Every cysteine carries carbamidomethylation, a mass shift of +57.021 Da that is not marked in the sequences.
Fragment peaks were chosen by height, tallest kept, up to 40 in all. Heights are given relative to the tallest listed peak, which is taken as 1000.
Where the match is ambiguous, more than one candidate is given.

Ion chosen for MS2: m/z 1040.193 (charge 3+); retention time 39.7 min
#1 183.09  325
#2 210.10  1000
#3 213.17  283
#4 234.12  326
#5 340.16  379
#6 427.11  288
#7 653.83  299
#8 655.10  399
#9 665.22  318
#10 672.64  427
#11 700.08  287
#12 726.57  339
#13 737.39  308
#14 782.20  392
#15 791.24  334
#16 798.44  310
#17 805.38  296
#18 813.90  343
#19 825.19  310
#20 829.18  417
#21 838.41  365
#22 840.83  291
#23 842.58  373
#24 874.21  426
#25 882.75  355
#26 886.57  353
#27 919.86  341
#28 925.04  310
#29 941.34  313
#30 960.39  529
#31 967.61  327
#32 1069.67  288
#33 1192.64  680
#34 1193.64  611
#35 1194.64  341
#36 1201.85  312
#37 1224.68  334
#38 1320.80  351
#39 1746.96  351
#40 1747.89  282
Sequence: KAAATETPIETSTAPSLEGAPKETSETSVSK
Certainty: 0.90
Modified residues: none
Theoretical neutral mass: 3117.5565 Da
Share of listed intensity explained: 39%
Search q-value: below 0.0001
Protein match: Nascent polypeptide-associated complex subunit alpha, muscle-specific form (Naca, P70670)
Position in protein: 1680-1710
Marked peaks:
213.17: b5-H2O++
234.12: y2
726.57: b15-H2O++
737.39: y7
782.20: y15++
825.19: y16++
838.41: y8
874.21: y17++
960.39: y19++
967.61: y9
1192.64: y11
1193.64: y11 isotope
1320.80: y13
1746.96: y17
1747.89: y17 isotope

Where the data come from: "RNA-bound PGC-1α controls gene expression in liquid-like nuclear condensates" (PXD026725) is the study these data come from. In terms of species, the sample is from Mus musculus. The study asks how the C-terminal domain of the transcriptional coactivator PGC-1α binds RNA and assembles protein complexes in muscle cells. Recombinant His-tagged PGC-1α CTD was used to pull down interacting proteins from C2C12 myotube nuclear extracts, with or without RNase treatment, against no-bait controls; TMT proteomics was also performed. Peptides were produced with trypsin as the protease. Expect fragment mass errors of up to 0.5 m/z.